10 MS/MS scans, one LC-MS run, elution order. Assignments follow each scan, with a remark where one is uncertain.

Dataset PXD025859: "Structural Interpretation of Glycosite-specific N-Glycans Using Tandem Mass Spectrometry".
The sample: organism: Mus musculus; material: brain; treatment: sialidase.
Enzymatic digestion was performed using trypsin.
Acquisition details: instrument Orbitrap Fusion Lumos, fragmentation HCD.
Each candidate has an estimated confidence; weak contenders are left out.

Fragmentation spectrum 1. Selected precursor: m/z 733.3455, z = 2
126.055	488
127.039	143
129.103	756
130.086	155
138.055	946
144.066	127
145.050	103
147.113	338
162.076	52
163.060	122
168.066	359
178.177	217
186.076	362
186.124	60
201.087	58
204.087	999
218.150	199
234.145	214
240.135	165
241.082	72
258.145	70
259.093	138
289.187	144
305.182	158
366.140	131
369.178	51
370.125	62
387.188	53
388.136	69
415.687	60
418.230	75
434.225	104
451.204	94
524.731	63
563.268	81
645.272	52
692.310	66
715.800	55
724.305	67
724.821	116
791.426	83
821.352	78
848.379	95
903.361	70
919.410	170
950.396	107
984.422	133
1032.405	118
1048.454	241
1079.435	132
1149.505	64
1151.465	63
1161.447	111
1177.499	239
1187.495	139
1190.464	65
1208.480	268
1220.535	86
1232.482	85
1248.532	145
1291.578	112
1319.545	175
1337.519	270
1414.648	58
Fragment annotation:
| m/z | ion |
|---|---|
| 147.113 | y1+ +K |
| 218.150 | y2+ +A |
| 289.187 | y3+ +A |
| 418.230 | y4+ +E |
| 848.379 | b8+ |
| 919.410 | b9+ +A |
| 1048.454 | b10+ +E |
| 524.731 | b10++ |
| 1177.499 | b11+ +E |
| 1248.532 | b12+ +A |
| 129.103 | y1-H2O+ |
| 130.086 | y1-NH3+ |
| 1291.578 | y13-H2O+ |
| 415.687 | b8-H2O++ |
| 451.204 | b9-H2O++ |
| 1149.505 | a11+ |
| 1220.535 | a12+ |
Interpretation: REEGTSSTAEEAAK, 90%
Share of listed intensity explained: 28%
Bond coverage: 6 of 13

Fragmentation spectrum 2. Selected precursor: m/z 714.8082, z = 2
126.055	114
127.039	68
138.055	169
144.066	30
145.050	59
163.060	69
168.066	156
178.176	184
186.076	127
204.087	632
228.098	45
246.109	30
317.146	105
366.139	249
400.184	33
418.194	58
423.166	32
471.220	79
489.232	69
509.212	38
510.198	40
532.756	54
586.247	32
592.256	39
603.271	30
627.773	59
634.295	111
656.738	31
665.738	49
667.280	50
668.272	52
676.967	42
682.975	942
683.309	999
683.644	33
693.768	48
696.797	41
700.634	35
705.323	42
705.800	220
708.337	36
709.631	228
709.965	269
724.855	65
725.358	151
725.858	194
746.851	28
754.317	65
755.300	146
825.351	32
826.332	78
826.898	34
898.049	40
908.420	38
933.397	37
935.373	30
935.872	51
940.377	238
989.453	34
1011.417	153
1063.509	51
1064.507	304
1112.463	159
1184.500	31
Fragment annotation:
| m/z | ion |
|---|---|
| 509.212 | y4+ |
| 667.280 | y6+ +SA |
| 754.317 | y7+ +S |
| 825.351 | y8+ +A |
| 940.377 | y9+ +N(+0.98) |
| 1011.417 | y10+ +A |
| 1112.463 | y11+ +T |
| 592.256 | y12++ +A |
| 627.773 | y13++ +A |
| 246.109 | b3+ +SSA |
| 317.146 | b4+ +A |
| 418.194 | b5+ +T |
| 489.232 | b6+ +A |
| 228.098 | b3-H2O+ |
| 400.184 | b5-H2O+ |
| 471.220 | b6-H2O+ |
| 586.247 | b7-H2O+ |
| 705.800 | p-H2O++ |
Interpretation: SSAATAN(+0.98)ASSASC(+57.02)SR, 75% / something else, 25%

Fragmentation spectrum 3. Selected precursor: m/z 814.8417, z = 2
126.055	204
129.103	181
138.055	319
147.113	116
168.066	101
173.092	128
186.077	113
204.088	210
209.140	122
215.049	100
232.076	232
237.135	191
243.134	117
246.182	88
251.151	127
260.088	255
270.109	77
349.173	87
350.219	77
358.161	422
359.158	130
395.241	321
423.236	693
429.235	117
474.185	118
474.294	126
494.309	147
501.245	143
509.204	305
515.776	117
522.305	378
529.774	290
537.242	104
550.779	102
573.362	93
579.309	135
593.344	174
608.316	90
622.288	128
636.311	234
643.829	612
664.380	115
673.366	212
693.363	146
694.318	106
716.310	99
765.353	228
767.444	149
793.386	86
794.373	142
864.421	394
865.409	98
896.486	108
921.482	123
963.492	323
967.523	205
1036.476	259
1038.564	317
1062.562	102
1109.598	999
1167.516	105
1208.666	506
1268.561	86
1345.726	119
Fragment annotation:
| m/z | ion |
|---|---|
| 147.113 | y1+ +K |
| 349.173 | y3+ +SD |
| 509.204 | y4+ +C(+57.02) |
| 622.288 | y5+ +I |
| 794.373 | y7+ +TA |
| 865.409 | y8+ +A |
| 1036.476 | y10+ +GN |
| 1167.516 | y11+ +M |
| 1268.561 | y12+ +T |
| 232.076 | b2+ +AC(+57.02) |
| 129.103 | y1-H2O+ |
Interpretation: AC(+57.02)ETMGNATAIC(+57.02)SDK, 90%
Share of listed intensity explained: 14%
Bond coverage: 10 of 14

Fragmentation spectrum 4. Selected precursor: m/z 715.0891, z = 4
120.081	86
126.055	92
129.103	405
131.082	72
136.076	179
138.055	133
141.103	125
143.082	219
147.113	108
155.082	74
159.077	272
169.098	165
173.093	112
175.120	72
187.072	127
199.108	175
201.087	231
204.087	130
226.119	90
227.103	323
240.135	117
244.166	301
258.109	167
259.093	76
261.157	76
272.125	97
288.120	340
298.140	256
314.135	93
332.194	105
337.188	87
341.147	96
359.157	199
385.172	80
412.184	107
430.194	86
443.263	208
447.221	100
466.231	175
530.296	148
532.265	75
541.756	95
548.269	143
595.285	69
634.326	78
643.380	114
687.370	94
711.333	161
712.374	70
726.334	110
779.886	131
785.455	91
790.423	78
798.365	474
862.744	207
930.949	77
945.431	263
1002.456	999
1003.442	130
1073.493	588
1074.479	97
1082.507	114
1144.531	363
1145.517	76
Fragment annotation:
| m/z | ion |
|---|---|
| 147.113 | y1+ +K |
| 244.166 | y2+ +P |
| 687.370 | y6+ |
| 779.886 | y14++ |
| 930.949 | y17++ +SSQ |
| 862.744 | y24+++ |
| 143.082 | b2+ +AA |
| 272.125 | b3+ +Q(+0.98) |
| 466.231 | b5+ +PP |
| 129.103 | y1-H2O+ |
Interpretation: AAQ(+0.98)PPTETAESSQAEEEKDAVDEAKPK, 85% / something else, 15%
Share of listed intensity explained: 17%
Bond coverage: 8 of 26

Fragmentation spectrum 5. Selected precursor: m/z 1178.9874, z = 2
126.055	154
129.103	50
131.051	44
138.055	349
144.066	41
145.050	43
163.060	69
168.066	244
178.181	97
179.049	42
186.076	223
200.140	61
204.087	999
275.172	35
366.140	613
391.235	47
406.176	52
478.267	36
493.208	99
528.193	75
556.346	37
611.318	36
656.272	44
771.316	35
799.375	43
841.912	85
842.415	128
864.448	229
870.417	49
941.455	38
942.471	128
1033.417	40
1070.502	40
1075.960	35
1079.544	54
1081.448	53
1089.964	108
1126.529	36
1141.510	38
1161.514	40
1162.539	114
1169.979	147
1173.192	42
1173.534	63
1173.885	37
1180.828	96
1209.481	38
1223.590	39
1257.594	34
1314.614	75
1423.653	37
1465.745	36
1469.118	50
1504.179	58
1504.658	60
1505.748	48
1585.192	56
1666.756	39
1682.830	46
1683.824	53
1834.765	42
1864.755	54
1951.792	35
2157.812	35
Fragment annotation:
| m/z | ion |
|---|---|
| 179.049 | y1+ +C(+57.02) |
| 406.176 | y4+ +GGL |
| 493.208 | y5+ +S |
| 656.272 | y6+ +Y |
| 2157.812 | y21+ |
| 200.140 | b2+ +AK |
| 611.318 | b7+ |
| 799.375 | b9+ +GM |
| 870.417 | b10+ +A |
| 941.455 | b11+ +A |
| 1070.502 | b12+ +E |
| 1864.755 | b18+ |
| 1951.792 | b19+ +S |
| 1033.417 | b21++ +GG |
| 1089.964 | b22++ +L |
| 1081.448 | b22-NH3++ |
| 842.415 | a10+ |
| 1169.979 | p-H2O++ |
Interpretation: AKPDGAAGMAAEEEEDEYSGGLC(+57.02), 99%
Share of listed intensity explained: 18%
Bond coverage: 11 of 22

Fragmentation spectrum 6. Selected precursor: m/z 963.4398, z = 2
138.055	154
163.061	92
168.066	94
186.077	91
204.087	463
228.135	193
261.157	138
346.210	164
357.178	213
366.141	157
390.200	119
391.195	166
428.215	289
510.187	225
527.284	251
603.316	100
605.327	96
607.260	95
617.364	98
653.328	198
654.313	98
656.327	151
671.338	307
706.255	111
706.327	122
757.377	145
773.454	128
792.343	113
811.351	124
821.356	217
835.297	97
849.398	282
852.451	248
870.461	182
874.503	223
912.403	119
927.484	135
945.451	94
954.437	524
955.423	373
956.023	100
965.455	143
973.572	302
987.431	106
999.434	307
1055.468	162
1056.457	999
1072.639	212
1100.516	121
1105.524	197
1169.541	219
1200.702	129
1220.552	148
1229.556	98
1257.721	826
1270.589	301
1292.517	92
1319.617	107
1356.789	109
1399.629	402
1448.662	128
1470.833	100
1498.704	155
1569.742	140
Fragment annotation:
| m/z | ion |
|---|---|
| 261.157 | y2+ +NK |
| 390.200 | y3+ +Q(+0.98) |
| 603.316 | y5+ +NV |
| 1105.524 | y9+ |
| 1220.552 | y10+ +D |
| 1319.617 | y11+ +V |
| 1448.662 | y12+ +E |
| 607.260 | b5+ |
| 706.327 | b6+ +V |
| 821.356 | b7+ +D |
| 954.437 | p-H2O++ |
Interpretation: MSMKEVDEQ(+0.98)MLNVQ(+0.98)NK, 80% / something else, 20%

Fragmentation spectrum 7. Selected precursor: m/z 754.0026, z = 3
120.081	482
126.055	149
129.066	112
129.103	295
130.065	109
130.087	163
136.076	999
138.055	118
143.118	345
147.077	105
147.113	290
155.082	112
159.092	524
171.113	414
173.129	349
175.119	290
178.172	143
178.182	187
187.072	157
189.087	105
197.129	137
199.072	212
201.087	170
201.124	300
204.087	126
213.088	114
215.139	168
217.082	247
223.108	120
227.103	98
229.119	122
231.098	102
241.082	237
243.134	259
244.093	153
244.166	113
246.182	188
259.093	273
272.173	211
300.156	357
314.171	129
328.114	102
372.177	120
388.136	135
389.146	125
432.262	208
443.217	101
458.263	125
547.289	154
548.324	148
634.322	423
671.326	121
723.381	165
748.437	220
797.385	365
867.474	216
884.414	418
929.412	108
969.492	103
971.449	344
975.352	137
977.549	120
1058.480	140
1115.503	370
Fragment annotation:
| m/z | ion |
|---|---|
| 147.113 | y1+ +K |
| 246.182 | y2+ +V |
| 432.262 | y3+ +W |
| 547.289 | y4+ +D |
| 634.322 | y5+ +S |
| 797.385 | y6+ +Y |
| 884.414 | y7+ +S |
| 971.449 | y8+ +S |
| 1058.480 | y9+ +S |
| 1115.503 | y10+ +G |
| 171.113 | b2+ +VA |
| 300.156 | b3+ +E |
| 671.326 | b6+ +LEE |
| 929.412 | b8+ +EQ(+0.98) |
| 129.103 | y1-H2O+ |
| 130.087 | y1-NH3+ |
| 143.118 | a2+ |
| 189.087 | internal Q(+0.98)S-CO |
| 199.072 | internal Q(+0.98)S-H2O |
| 201.087 | internal AE |
| 215.139 | internal EL-CO |
| 217.082 | internal Q(+0.98)S |
| 231.098 | internal EE-CO |
| 241.082 | internal EE-H2O |
| 243.134 | internal EL |
| 259.093 | internal EE |
| 314.171 | internal AEL |
| 372.177 | internal ELE |
| 388.136 | internal EEE |
| 389.146 | internal SDW |
| 443.217 | internal AELE |
| 136.076 | immonium Y |
| 159.092 | immonium W |
Interpretation: VAELEEEQ(+0.98)SQGSSSYSDWVK picked at isotope +1, 50% / VAELEEEQ(+0.98)SQ(+0.98)GSSSYSDWVK, 40% / something else, 10%
Either deamidation, or the instrument picked a heavier isotope.

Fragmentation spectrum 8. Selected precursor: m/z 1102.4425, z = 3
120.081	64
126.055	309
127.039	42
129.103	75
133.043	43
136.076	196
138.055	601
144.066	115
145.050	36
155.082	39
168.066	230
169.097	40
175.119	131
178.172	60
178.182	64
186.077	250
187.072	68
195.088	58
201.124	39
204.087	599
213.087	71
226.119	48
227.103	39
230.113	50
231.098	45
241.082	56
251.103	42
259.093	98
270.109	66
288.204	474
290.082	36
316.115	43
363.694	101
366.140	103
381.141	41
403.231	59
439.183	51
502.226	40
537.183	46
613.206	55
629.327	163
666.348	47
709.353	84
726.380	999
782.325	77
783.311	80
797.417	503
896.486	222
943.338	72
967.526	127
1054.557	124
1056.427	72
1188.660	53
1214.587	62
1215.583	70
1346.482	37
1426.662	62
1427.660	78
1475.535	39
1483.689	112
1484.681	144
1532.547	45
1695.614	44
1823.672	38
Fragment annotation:
| m/z | ion |
|---|---|
| 175.119 | y1+ +R |
| 288.204 | y2+ +L |
| 403.231 | y3+ +D |
| 629.327 | y5+ +PE |
| 726.380 | y6+ +P |
| 363.694 | y6++ |
| 797.417 | y7+ +A |
| 896.486 | y8+ +V |
| 967.526 | y9+ +A |
| 1054.557 | y10+ +S |
| 1214.587 | y11+ +C(+57.02) |
| 1426.662 | y13+ +PD |
| 1483.689 | y14+ +G |
| 709.353 | y6-NH3+ |
| 155.082 | internal GP |
| 169.097 | internal AP |
| 187.072 | internal EG |
| 213.087 | internal PD |
| 227.103 | internal PE |
| 231.098 | internal EE-CO |
| 241.082 | internal EE-H2O |
| 259.093 | internal EE |
| 270.109 | internal GPD |
| 290.082 | internal C(+57.02)E |
| 316.115 | internal EEG |
| 439.183 | internal PPED |
| 133.043 | immonium C(cam) |
| 136.076 | immonium Y |
| 1215.583 | y11+ isotope |
| 1427.660 | y13+ isotope |
| 1484.681 | y14+ isotope |
Interpretation: QC(+57.02)EEGLC(+57.02)VC(+57.02)EEGY(+79.97)QGPDC(+57.02)SAVAPPEDLR, 90%
Share of listed intensity explained: 55%
Bond coverage: 12 of 27

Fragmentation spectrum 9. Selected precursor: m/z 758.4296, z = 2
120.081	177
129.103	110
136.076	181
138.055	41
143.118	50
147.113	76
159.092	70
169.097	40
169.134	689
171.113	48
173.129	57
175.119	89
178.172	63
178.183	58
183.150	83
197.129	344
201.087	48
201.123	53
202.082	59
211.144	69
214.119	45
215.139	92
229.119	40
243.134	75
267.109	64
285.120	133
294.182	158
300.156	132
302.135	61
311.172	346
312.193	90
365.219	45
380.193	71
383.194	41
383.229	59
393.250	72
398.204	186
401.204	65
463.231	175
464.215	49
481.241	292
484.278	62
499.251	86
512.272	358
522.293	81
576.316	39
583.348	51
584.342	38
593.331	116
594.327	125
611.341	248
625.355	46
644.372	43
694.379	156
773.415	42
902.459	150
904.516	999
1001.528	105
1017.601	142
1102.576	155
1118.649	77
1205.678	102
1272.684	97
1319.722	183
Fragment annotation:
| m/z | ion |
|---|---|
| 147.113 | y1+ +K |
| 294.182 | y2+ +F |
| 393.250 | y3+ +V |
| 694.379 | y6+ +DSV |
| 1319.722 | y12+ |
| 197.129 | b2+ +PV |
| 129.103 | y1-H2O+ |
| 169.134 | a2+ |
| 302.135 | internal DSV |
| 401.204 | internal DSVV |
| 120.081 | immonium F |
Interpretation: PVQPSLSIDSVVFK, 65% / something else, 35%

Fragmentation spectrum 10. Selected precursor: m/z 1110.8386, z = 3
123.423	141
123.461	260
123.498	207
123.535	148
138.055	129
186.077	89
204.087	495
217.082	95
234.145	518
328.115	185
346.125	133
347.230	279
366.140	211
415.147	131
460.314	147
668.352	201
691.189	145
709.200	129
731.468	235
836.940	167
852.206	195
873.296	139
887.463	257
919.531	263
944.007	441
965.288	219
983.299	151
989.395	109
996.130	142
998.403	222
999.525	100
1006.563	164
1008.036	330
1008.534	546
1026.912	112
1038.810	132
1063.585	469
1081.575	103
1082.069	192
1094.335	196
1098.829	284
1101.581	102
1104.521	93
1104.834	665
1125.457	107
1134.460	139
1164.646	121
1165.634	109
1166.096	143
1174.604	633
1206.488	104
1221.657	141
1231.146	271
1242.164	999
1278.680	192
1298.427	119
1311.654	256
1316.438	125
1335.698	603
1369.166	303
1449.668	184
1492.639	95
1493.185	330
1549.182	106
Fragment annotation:
| m/z | ion |
|---|---|
| 1278.680 | y12+ |
| 1335.698 | y13+ +G |
| 668.352 | y13++ |
| 1174.604 | y11-NH3+ |
| 1104.834 | p-H2O+++ |
Interpretation: S(+79.97)M(+15.99)TC(+57.02)PTTGIPEEMLTHIGSVASSVPLEDFK, 10% / M(+15.99)AEVEAPTAAETDMKQYQGSGGVAMDVERSR, 10% / S(+79.97)MTC(+57.02)PTTGIPEEM(+15.99)LTHIGSVASSVPLEDFK, 10% / something else, 70%